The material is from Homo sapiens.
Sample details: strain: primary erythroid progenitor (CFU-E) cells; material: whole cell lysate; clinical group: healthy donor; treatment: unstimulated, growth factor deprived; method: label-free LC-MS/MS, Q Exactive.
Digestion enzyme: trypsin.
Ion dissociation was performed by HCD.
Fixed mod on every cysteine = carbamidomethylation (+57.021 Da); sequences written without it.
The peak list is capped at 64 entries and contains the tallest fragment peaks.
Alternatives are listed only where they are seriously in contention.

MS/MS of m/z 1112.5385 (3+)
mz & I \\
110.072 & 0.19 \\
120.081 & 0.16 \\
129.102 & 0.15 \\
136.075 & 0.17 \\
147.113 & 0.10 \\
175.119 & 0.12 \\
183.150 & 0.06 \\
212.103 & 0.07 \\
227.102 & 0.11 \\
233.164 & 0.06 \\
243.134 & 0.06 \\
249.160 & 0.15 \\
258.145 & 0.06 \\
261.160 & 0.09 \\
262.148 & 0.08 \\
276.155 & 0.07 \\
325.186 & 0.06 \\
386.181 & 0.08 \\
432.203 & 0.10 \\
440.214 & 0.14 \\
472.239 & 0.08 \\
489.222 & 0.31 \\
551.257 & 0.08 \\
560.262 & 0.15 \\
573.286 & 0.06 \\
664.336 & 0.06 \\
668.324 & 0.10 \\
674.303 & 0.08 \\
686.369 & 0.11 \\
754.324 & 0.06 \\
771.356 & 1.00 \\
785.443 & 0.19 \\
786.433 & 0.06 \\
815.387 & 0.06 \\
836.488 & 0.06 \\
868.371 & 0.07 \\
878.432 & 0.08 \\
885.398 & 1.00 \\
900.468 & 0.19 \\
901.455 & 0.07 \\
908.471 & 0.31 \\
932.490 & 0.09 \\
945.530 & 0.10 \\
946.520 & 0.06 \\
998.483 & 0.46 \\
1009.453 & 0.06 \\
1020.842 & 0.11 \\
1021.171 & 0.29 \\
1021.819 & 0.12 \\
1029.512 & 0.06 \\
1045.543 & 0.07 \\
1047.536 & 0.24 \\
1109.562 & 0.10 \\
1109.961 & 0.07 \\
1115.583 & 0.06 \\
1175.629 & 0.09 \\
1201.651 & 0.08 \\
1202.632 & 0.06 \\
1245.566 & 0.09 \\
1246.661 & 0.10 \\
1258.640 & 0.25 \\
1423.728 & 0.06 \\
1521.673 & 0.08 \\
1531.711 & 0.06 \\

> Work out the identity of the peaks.
y1 +R (175.119), y3 +PC (432.203), y4 +G (489.222), y5 +A (560.262), y6 +N (674.303), y7 +P (771.356), y7^2 (386.181), y8 +N (885.398), y9 +I (998.483), y11 +FL (1258.640), b4 (472.239), b5 +T (573.286), b6 +L (686.369), b7 +V (785.443), b8 +D (900.468), b9 +F (1047.536), y7-NH3 (754.324), y8-NH3 (868.371), b2-NH3 (227.102), b9-H2O (1029.512), int(NP) (212.103), int(FL-CO) (233.164), int(FL) (261.160), int(PIN) (325.186), int(PIND) (440.214), int(PINDLD) (668.324), imm F (120.081)

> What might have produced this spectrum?
1) DKLDTLVDFPINDLDM[Oxidation]SEFLINPNAGPCR (high)